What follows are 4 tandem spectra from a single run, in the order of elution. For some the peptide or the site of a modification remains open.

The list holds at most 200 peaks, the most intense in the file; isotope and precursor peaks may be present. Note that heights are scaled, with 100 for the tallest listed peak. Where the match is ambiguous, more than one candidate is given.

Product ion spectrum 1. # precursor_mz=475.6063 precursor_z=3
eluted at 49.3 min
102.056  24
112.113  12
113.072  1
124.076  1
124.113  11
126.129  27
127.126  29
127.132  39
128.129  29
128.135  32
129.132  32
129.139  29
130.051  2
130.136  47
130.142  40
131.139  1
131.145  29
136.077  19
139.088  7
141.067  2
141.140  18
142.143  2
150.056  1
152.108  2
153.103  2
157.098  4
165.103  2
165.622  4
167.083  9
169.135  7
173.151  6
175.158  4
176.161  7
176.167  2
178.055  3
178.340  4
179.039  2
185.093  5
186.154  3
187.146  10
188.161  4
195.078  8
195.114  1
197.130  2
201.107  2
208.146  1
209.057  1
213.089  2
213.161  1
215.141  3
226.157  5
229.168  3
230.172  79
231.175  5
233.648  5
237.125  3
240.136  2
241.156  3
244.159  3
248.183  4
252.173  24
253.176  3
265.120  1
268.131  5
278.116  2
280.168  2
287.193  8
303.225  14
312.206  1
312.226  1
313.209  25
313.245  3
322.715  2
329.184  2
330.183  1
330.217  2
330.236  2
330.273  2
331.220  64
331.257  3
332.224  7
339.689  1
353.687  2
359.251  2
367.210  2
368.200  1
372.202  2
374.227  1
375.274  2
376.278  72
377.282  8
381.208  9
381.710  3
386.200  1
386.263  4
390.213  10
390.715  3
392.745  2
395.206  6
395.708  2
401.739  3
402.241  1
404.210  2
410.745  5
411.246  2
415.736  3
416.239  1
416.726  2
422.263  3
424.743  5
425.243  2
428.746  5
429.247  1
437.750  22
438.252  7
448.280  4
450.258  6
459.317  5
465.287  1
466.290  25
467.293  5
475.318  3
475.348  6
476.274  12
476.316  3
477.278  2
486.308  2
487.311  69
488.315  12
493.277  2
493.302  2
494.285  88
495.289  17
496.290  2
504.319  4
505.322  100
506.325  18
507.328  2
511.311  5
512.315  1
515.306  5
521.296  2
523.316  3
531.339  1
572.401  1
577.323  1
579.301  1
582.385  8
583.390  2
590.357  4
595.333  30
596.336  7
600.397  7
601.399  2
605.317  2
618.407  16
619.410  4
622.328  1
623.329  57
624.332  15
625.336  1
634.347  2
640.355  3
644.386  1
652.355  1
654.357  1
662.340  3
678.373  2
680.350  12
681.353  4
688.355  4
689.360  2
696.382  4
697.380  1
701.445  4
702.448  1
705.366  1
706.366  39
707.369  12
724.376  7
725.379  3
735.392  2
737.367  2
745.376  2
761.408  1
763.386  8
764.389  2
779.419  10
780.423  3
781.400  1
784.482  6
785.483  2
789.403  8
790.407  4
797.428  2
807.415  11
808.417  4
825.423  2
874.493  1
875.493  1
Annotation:
* 376.278 = y1 +K(tmt)
* 505.322 = y2 +E
* 618.407 = y3 +L
* 331.220 = b1 +(tmt)-T
* 494.285 = b2 +Y
* 623.329 = b3 +E
* 706.366 = b4 +T(-h2o)
* 807.415 = b5 +T
* 359.251 = y1-NH3
* 487.311 = y2-H2O
* 244.159 = y2-H2O^2
* 600.397 = y3-H2O
* 701.445 = y4-H2O
* 784.482 = y5-H2O
* 392.745 = y5-H2O^2
* 605.317 = b3-H2O
* 688.355 = b4-H2O
* 789.403 = b5-H2O
* 303.225 = a1
* 466.290 = a2
* 595.333 = a3
* 678.373 = a4
* 779.419 = a5
* 157.098 = internal T(-h2o)T-CO
* 167.083 = internal T(-h2o)T-H2O
* 185.093 = internal T(-h2o)T
* 187.146 = internal TL-CO
* 195.078 = internal ET(-h2o)-H2O
* 197.130 = internal TL-H2O
* 213.089 = internal ET(-h2o)
* 215.141 = internal TL
* 102.056 = immonium E
* 136.077 = immonium Y
* 230.172 = cleaved tag
* 126.129 = reporter
* 127.126 = reporter
* 127.132 = reporter
* 128.129 = reporter
* 128.135 = reporter
* 129.132 = reporter
* 129.139 = reporter
* 130.136 = reporter
* 130.142 = reporter
* 131.139 = reporter
* 131.145 = reporter
* 231.175 = cleaved tag 13C
* 332.224 = b1 13C
* 377.282 = y1 13C
* 467.293 = a2 13C
* 488.315 = y2-H2O 13C
* 495.289 = b2 13C
* 496.290 = b2 13C2
* 506.325 = y2 13C
* 507.328 = y2 13C2
* 596.336 = a3 13C
* 601.399 = y3-H2O 13C
* 619.410 = y3 13C
* 624.332 = b3 13C
* 625.336 = b3 13C2
* 689.360 = b4-H2O 13C
* 702.448 = y4-H2O 13C
* 707.369 = b4 13C
* 780.423 = a5 13C
* 785.483 = y5-H2O 13C
* 790.407 = b5-H2O 13C
* 808.417 = b5 13C
Best candidate: (tmt)-TYET(-h2o)TLEK(tmt)
Match probability: 70%
Other candidates: (tmt)-TYETT(-h2o)LEK(tmt) [15%]
Localization is not certain.
Protein: Albumin (ALB, P02768)

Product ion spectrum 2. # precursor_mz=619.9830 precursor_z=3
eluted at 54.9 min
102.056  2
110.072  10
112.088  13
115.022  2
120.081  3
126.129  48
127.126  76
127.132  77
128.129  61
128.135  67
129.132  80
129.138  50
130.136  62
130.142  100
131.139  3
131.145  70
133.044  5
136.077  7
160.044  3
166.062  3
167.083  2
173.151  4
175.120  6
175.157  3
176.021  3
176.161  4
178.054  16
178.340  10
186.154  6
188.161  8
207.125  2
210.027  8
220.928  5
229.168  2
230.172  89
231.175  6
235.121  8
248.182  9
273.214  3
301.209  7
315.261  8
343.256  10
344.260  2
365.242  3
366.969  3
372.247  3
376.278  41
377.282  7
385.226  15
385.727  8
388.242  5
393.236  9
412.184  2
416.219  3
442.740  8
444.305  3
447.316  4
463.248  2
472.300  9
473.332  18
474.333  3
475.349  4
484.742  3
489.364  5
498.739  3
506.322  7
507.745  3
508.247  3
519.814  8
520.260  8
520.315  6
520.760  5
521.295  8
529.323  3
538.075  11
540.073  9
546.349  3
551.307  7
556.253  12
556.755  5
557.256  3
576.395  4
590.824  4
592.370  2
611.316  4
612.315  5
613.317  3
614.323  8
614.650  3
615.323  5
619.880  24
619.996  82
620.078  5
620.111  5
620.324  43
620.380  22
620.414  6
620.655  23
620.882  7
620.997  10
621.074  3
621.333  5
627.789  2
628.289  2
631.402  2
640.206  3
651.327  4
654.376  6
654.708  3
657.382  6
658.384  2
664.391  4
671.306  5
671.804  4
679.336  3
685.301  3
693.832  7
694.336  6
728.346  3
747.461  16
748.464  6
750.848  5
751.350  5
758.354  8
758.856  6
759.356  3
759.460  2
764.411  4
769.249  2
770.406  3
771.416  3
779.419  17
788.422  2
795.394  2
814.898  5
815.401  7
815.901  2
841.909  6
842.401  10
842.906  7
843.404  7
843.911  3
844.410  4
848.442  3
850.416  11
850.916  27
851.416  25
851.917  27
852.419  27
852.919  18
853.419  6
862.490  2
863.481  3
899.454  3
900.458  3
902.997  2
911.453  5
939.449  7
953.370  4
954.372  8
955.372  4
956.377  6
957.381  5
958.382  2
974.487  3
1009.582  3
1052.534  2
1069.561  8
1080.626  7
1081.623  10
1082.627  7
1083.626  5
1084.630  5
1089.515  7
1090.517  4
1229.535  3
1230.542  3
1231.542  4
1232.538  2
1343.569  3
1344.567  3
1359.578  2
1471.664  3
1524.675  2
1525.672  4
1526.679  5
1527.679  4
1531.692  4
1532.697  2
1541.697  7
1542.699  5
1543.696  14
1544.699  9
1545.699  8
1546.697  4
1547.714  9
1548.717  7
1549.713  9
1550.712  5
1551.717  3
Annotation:
* 376.278 = y1 +K(tmt)
* 489.364 = y2 +I
* 576.395 = y3 +S
* 747.461 = y5 +GN
* 442.740 = y6^2 +D(na)
* 693.832 = y11^2
* 758.354 = y12^2 +E
* 343.256 = b1 +(tmt)-L
* 472.300 = b2 +E
* 529.323 = b3 +G
* 657.382 = b4 +Q
* 788.422 = b5 +M
* 974.487 = b7 +GE
* 1052.534 = y8-H2O
* 770.406 = b5-H2O
* 315.261 = a1
* 444.305 = a2
* 102.056 = immonium E
* 230.172 = cleaved tag
* 126.129 = reporter
* 127.126 = reporter
* 127.132 = reporter
* 128.129 = reporter
* 128.135 = reporter
* 129.132 = reporter
* 129.138 = reporter
* 130.136 = reporter
* 130.142 = reporter
* 131.139 = reporter
* 131.145 = reporter
* 231.175 = cleaved tag 13C
* 344.260 = b1 13C
* 377.282 = y1 13C
* 658.384 = b4 13C
* 694.336 = y11^2 13C
* 748.464 = y5 13C
* 758.856 = y12^2 13C
* 759.356 = y12^2 13C2
* 771.416 = b5-H2O 13C
Best candidate: (tmt)-LEGQMGEDGNSIK(tmt), carrying a sodium ion in place of a proton (+21.982 Da) at an undetermined site
Match probability: 90%

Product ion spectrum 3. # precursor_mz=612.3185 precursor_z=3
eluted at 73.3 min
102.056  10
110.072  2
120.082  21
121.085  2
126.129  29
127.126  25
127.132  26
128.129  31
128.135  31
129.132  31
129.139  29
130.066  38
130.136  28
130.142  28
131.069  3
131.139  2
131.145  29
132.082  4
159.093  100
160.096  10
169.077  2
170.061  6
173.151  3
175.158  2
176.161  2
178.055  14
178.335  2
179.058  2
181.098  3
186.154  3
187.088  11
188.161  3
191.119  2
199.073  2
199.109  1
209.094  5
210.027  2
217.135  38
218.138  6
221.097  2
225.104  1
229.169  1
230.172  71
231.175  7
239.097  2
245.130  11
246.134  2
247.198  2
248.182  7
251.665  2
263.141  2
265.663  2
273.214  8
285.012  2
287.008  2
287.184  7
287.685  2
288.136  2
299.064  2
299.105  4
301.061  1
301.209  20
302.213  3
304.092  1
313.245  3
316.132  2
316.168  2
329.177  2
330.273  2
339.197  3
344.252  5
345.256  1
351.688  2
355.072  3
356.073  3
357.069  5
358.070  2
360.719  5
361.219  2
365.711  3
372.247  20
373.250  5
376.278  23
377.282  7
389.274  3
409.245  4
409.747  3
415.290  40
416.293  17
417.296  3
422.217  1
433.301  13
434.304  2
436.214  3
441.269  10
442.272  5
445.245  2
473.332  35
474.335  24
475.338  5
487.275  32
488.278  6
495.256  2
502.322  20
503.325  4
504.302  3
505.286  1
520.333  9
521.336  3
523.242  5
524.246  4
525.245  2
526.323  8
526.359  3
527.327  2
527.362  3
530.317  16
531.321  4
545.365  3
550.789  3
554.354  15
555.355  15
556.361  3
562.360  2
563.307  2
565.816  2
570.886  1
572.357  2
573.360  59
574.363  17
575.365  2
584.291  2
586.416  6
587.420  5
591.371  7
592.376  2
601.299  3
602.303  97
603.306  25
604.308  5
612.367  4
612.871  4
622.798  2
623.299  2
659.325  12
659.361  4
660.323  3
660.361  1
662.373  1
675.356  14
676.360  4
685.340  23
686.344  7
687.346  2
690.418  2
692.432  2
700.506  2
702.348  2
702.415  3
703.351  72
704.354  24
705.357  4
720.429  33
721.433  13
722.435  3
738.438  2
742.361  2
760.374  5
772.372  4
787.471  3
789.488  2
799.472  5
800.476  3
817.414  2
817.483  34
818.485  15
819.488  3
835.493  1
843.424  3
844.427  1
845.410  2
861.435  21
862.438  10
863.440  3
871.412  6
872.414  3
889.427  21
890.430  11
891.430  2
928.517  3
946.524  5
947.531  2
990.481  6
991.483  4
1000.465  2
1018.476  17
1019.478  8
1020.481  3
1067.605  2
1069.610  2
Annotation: no ion series assigned
Best candidate: unknown

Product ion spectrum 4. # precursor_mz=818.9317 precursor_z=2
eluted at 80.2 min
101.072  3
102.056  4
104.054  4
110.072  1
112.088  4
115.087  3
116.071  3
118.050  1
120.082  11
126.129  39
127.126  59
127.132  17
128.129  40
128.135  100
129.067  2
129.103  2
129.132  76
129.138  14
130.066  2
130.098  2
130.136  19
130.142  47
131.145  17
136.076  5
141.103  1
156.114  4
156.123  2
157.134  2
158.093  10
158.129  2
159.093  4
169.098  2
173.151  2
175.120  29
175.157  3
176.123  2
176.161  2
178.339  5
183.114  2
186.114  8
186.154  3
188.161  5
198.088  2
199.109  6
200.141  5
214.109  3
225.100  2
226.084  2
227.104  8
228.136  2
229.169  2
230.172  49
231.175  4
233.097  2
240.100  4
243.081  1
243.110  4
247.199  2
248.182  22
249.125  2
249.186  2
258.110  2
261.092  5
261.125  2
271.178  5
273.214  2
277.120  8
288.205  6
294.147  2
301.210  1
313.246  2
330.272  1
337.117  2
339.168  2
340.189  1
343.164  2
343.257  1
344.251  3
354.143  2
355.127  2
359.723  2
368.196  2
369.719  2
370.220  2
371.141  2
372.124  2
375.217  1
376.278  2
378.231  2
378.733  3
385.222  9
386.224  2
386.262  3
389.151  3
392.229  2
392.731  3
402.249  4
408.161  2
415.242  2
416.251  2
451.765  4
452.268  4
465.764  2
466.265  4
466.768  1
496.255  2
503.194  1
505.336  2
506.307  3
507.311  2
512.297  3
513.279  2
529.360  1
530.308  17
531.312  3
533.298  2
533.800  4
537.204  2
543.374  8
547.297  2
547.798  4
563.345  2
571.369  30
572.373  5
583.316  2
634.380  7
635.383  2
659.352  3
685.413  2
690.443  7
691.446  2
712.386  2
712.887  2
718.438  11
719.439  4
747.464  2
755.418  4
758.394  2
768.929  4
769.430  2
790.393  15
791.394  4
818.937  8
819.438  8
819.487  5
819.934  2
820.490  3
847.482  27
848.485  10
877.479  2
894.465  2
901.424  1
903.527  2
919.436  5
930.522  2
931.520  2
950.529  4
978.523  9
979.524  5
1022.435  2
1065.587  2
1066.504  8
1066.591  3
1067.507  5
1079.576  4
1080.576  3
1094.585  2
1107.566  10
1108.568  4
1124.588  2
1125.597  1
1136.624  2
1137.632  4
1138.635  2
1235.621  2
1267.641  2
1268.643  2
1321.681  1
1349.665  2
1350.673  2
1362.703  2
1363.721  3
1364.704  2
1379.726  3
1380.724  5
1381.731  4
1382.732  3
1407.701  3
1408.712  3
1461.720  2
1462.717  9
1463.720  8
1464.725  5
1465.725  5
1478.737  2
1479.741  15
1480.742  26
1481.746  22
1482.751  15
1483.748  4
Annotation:
* 175.120 = y1 +R
* 288.205 = y2 +L
* 402.249 = y3 +N
* 530.308 = y4 +Q
* 659.352 = y5 +E
* 790.393 = y6 +M
* 919.436 = y7 +E
* 1066.504 = y8 +F
* 343.257 = b1 +(tmt)-I
* 571.369 = b2 +K(succ)
* 718.438 = b3 +F
* 847.482 = b4 +E
* 978.523 = b5 +M
* 1107.566 = b6 +E
* 1235.621 = b7 +Q
* 1349.665 = b8 +N
* 158.093 = y1-NH3
* 271.178 = y2-NH3
* 385.222 = y3-NH3
* 512.297 = y4-H2O
* 513.279 = y4-NH3
* 901.424 = y7-H2O
* 543.374 = a2
* 690.443 = a3
* 819.487 = a4
* 950.529 = a5
* 1079.576 = a6
* 1321.681 = a8
* 818.937 = precursor^2
* 371.141 = internal MEQ-H2O
* 389.151 = internal MEQ
* 408.161 = internal FEM
* 503.194 = internal MEQN
* 537.204 = internal FEME
* 101.072 = immonium Q
* 102.056 = immonium E
* 104.054 = immonium M
* 112.088 = immonium R-NH3
* 120.082 = immonium F
* 230.172 = cleaved tag
* 126.129 = reporter
* 127.126 = reporter
* 127.132 = reporter
* 128.129 = reporter
* 128.135 = reporter
* 129.132 = reporter
* 129.138 = reporter
* 130.136 = reporter
* 130.142 = reporter
* 131.145 = reporter
* 176.123 = y1 13C
* 231.175 = cleaved tag 13C
* 386.224 = y3-NH3 13C
* 531.312 = y4 13C
* 572.373 = b2 13C
* 691.446 = a3 13C
* 719.439 = b3 13C
* 791.394 = y6 13C
* 819.438 = precursor^2 13C
* 819.934 = precursor^2 13C2
* 820.490 = a4 13C
* 848.485 = b4 13C
* 979.524 = b5 13C
* 1067.507 = y8 13C
* 1080.576 = a6 13C
* 1108.568 = b6 13C
* 1350.673 = b8 13C
Best candidate: (tmt)-IK(succ)FEMEQNLR
Match probability: 90%
Mods: a TMT 6/10/11-plex tag on the N-terminus and succinylation on K2
Elemental formula: C69[13C]4H118N17[15N]O22S
Matched intensity: 65%
Protein: Keratin, type I cytoskeletal 9 (KRT9, P35527)
Residues whose order the peaks leave open: none

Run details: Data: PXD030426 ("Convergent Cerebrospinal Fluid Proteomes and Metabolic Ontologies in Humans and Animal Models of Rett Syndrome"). The study covers Homo sapiens and Rattus norvegicus. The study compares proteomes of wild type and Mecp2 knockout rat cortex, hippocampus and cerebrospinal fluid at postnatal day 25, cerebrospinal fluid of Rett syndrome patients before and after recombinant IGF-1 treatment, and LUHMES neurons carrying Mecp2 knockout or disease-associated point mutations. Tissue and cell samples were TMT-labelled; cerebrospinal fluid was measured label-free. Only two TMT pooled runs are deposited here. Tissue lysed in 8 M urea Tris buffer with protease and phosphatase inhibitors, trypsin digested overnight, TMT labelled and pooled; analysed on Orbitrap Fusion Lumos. Proteins were cut into peptides with trypsin. Acquisition details: instrument Orbitrap Fusion Lumos, fragmentation HCD.